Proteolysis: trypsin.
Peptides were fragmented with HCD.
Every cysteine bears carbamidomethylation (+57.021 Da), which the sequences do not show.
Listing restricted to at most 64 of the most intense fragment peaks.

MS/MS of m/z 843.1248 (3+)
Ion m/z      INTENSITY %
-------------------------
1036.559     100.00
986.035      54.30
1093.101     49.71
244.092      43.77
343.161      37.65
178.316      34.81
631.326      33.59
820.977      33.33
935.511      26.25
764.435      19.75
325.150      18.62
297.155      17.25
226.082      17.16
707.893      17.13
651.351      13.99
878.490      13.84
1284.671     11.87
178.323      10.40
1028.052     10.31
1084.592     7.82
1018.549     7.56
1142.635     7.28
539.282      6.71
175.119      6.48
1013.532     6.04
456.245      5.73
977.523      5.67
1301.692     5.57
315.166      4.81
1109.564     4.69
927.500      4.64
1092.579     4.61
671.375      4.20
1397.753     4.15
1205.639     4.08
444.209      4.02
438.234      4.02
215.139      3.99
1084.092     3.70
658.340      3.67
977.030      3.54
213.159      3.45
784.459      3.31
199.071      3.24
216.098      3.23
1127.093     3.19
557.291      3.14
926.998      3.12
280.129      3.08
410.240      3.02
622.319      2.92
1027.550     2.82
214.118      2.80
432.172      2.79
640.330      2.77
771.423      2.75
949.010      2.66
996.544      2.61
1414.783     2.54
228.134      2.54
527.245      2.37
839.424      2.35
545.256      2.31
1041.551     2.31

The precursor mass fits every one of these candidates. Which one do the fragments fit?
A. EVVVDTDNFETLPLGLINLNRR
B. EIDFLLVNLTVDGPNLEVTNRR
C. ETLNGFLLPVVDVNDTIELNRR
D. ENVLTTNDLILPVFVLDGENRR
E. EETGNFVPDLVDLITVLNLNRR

ENVLTTNDLILPVFVLDGENRR, choice D.

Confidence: firm
Annotation:
- y1, 175.119
- int(VL), 213.159
- int(NV), 214.118
- int(LT), 215.139
- a2, 216.098
- b2-H2O, 226.082
- b2, 244.092
- a3, 315.166
- b3-H2O, 325.150
- b3, 343.161
- int(TTND), 432.172
- b4-H2O, 438.234
- int(TNDL), 444.209
- b4, 456.245
- b5-H2O, 539.282
- b5, 557.291
- y5, 631.326
- b6-H2O, 640.330
- y11 2+, 651.351
- b6, 658.340
- int(PVFVLD), 671.375
- y12 2+, 707.893
- y13 2+, 764.435
- y14 2+, 820.977
- y15 2+, 878.490
- y16-NH3 2+, 926.998
- y16-NH3 2+ isotope, 927.500
- y16 2+, 935.511
- y17-H2O 2+, 977.030
- y17-NH3 2+, 977.523
- y17 2+, 986.035
- y18-H2O 2+, 1027.550
- y18-NH3 2+, 1028.052
- y18 2+, 1036.559
- y19-H2O 2+, 1084.092
- y19-NH3 2+, 1084.592
- y19 2+, 1093.101
- y20 2+, 1142.635
- y11-NH3, 1284.671
- y11, 1301.692
- y12-NH3, 1397.753
- y12, 1414.783